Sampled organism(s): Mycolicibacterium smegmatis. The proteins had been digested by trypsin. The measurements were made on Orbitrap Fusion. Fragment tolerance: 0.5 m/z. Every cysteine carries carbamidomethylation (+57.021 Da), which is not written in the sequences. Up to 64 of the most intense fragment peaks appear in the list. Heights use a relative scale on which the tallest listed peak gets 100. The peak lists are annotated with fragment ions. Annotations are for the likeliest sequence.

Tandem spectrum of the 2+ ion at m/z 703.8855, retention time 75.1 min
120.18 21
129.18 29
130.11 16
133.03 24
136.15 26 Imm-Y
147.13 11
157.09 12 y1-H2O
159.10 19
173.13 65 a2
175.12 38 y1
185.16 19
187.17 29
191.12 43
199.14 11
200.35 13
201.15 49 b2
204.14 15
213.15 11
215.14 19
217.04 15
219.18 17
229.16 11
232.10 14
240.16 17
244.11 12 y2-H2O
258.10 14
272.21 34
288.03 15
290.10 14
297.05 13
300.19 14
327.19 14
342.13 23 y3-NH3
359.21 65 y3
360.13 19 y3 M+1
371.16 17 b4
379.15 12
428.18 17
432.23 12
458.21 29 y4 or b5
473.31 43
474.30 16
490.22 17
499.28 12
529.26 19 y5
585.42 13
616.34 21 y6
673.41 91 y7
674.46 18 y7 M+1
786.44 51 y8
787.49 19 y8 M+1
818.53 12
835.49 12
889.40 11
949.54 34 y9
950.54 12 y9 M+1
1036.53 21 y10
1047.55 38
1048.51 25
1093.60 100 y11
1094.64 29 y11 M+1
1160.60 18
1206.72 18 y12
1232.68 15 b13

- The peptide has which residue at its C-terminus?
  Arginine, R.

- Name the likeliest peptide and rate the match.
  SLIGSYLGSAVPSR
Certainty: 99%

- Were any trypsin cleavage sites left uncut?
  No, none.

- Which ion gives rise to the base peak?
  Peak at m/z 1093.60, assigned y11: the last 11 residues (GSYLGSAVPSR), charge 1+.